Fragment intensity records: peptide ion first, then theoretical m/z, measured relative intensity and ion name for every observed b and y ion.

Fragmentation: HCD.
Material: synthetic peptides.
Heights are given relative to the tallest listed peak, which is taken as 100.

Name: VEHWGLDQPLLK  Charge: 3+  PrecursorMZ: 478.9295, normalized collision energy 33
-----
147.113/52 "y1"
229.118/13 "b2"
235.670/19 "y4 2+"
260.197/84 "y2"
357.213/23 "y6 2+"
366.177/54 "b3"
373.281/23 "y3"
419.198/7 "b7 2+"
470.334/100 "y4"
552.257/10 "b4"
609.278/59 "b5"
713.419/22 "y6"
722.362/19 "b6"
837.389/24 "b7"
883.525/12 "y8"
965.448/10 "b8"
1069.604/11 "y9"
-----

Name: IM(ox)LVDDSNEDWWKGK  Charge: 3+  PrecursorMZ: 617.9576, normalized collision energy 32
-----
147.113/19 "y1"
204.134/58 "y2"
261.127/100 "b2"
332.229/42 "y3"
352.698/3 "y5 2+"
374.211/35 "b3"
410.211/3 "y6 2+"
473.279/16 "b4"
518.309/52 "y4"
575.270/18 "y9 2+"
588.306/5 "b5"
632.783/23 "y10 2+"
690.297/45 "y11 2+"
703.333/10 "b6"
704.388/37 "y5"
739.831/50 "y12 2+"
796.373/47 "y13 2+"
819.415/47 "y6"
869.891/16 "y14 2+"
904.408/3 "b8"
948.457/23 "y7"
1062.500/13 "y8"
1149.532/13 "y9"
1264.559/11 "y10"
1379.586/35 "y11"
-----

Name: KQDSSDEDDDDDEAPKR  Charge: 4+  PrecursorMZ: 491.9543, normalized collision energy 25
-----
175.119/3 "y1"
236.156/2 "y4 2+"
257.161/2 "b2"
300.677/2 "y5 2+"
331.143/5 "b6 2+"
354.156/3 "y9 3+"
358.190/8 "y6 2+"
372.188/10 "b3"
392.499/7 "y10 3+"
395.664/5 "b7 2+"
400.267/13 "y3"
415.704/25 "y7 2+"
435.513/2 "y11 3+"
453.178/4 "b8 2+"
459.220/9 "b4"
471.304/10 "y4"
473.217/38 "y8 2+"
473.855/3 "y12 3+"
530.731/74 "y9 2+"
546.252/15 "b5"
588.244/100 "y10 2+"
600.346/7 "y5"
652.766/23 "y11 2+"
661.279/47 "b6"
710.279/10 "y12 2+"
715.373/4 "y6"
790.321/10 "b7"
830.400/1 "y7"
905.348/3 "b8"
945.427/2 "y8"
-----

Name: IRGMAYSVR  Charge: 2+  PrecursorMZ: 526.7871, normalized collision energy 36
-----
175.119/78 "y1"
270.192/12 "b2"
274.187/3 "y2"
361.219/6 "y3"
458.254/2 "b4"
470.245/15 "y8 2+"
524.283/9 "y4"
529.292/12 "b5"
595.320/17 "y5"
692.355/20 "b6"
726.360/10 "y6"
779.387/36 "b7"
783.382/100 "y7"
878.455/12 "b8"
-----

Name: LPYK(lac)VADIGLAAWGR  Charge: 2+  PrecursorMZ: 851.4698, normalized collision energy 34
-----
175.119/10 "y1"
211.144/25 "b2"
232.140/7 "y2"
374.207/11 "b3"
418.220/8 "y3"
489.257/9 "y4"
560.294/23 "y5"
574.324/28 "b4"
673.378/12 "y6"
673.392/12 "b5"
730.399/44 "y7"
744.429/1 "b6"
794.928/6 "y14 2+"
843.484/54 "y8"
859.456/8 "b7"
958.510/36 "y9"
972.540/1 "b8"
1029.548/100 "y10"
1029.562/100 "b9"
1128.616/77 "y11"
1328.732/36 "y12"
1491.795/29 "y13"
1588.848/3 "y14"
-----

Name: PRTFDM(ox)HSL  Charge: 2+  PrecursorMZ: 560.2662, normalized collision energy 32
-----
110.071/76 "H immonium"
132.102/8 "y1"
219.134/23 "y2"
254.161/5 "b2"
309.156/3 "b5 2+"
355.209/2 "b3"
356.193/16 "y3"
382.673/4 "b6 2+"
451.203/46 "b7 2+"
494.719/53 "b8 2+"
502.277/3 "b4"
503.228/10 "y4"
617.304/100 "b5"
764.340/65 "b6"
901.398/11 "b7"
-----

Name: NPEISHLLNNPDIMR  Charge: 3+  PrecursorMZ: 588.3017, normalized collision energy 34
-----
175.119/26 "y1"
212.103/10 "b2"
306.159/10 "y2"
316.165/38 "y5 2+"
339.664/6 "b6 2+"
341.146/11 "b3"
396.206/3 "b7 2+"
419.243/40 "y3"
452.748/5 "b8 2+"
454.230/3 "b4"
509.769/3 "b9 2+"
534.270/27 "y4"
541.262/3 "b5"
611.822/5 "y10 2+"
631.323/100 "y5"
655.338/4 "y11 2+"
678.321/6 "b6"
711.880/4 "y12 2+"
745.366/22 "y6"
776.401/5 "y13 2+"
791.405/5 "b7"
824.927/3 "y14 2+"
859.409/49 "y7"
904.489/7 "b8"
972.493/31 "y8"
1018.532/3 "b9"
1085.577/18 "y9"
1222.636/2 "y10"
1309.668/1 "y11"
-----

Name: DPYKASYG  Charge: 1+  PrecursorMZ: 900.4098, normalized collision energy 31
-----
213.087/71 "b2"
239.103/5 "y2"
376.150/82 "b3"
504.245/55 "b4"
525.267/79 "y5"
575.282/100 "b5"
662.314/52 "b6"
688.330/18 "y6"
785.383/69 "y7"
825.378/20 "b7"
-----

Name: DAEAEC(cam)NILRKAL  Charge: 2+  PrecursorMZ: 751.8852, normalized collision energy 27
-----
132.102/3 "y1"
187.071/23 "b2"
203.139/5 "y2"
316.114/40 "b3"
331.234/13 "y3"
387.151/20 "b4"
487.335/24 "y4"
494.292/8 "y8 2+"
516.194/12 "b5"
558.813/9 "y9 2+"
586.772/7 "b10 2+"
594.332/37 "y10 2+"
600.419/21 "y5"
650.819/6 "b11 2+"
658.853/27 "y11 2+"
676.224/3 "b6"
686.338/100 "b12 2+"
694.372/32 "y12 2+"
713.503/8 "y6"
790.267/4 "b7"
827.546/14 "y7"
903.351/10 "b8"
987.577/28 "y8"
1016.435/4 "b9"
1116.619/19 "y9"
1172.536/12 "b10"
1187.656/14 "y10"
1300.631/3 "b11"
1316.699/2 "y11"
-----

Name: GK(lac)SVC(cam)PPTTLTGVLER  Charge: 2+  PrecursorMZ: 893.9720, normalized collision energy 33
-----
175.119/29 "y1"
258.145/31 "b2"
304.162/21 "y2"
345.177/28 "b3"
417.246/8 "y3"
444.245/3 "b4"
543.811/3 "y10 2+"
573.336/2 "y5"
592.338/29 "y11 2+"
674.383/4 "y6"
787.467/4 "y7"
888.515/7 "y8"
989.563/5 "y9"
1086.615/22 "y10"
1183.668/100 "y11"
-----